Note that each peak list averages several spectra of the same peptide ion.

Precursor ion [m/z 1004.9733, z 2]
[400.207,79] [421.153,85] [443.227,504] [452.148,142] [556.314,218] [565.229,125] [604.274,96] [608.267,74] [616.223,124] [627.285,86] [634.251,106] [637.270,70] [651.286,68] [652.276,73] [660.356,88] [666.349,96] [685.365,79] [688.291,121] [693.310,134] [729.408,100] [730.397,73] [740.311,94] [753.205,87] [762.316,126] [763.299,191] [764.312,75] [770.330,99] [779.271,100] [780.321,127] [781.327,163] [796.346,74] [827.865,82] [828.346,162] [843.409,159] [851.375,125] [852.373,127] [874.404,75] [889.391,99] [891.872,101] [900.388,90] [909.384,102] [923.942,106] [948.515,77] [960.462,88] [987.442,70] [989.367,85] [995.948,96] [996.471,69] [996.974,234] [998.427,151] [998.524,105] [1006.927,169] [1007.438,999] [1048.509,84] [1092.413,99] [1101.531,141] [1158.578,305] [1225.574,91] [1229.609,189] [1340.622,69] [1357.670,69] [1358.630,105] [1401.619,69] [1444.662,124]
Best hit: YC[+57.0215]QISQAGN[+0.9840]STLELGPNR, probability 0.99
Modified residues: carbamidomethylation on C2 and deamidation on N9; Monoisotopic mass: 2007.9320 Da; Share of listed intensity explained: 41%; Bonds covered: 10 of 17; Residues whose order the peaks leave open: Y1-C2, N9-L12, G15-R18
Peak annotations: int. ISQA (400.207); y(4) (443.227); b(3) (452.148); y(5) (556.314); b(4) (565.229); b(5)-H2O (634.251); b(5) (652.276); y(6) (685.365); b(6)-H2O (762.316); b(6)-NH3 (763.299); b(6)-NH3 isotope (764.312); b(6) (780.321); y(16)++ (843.409); b(7) (851.375); b(7) isotope (852.373); p-H2O++ (995.948); p-NH3++ (996.471); b(10)-H2O (1092.413); y(10) (1101.531); y(11) (1158.578); y(12) (1229.609); y(13)-NH3 (1340.622); y(13) (1357.670); y(14) (1444.662)

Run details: Biological source: Zea mays. Frag. method: CID.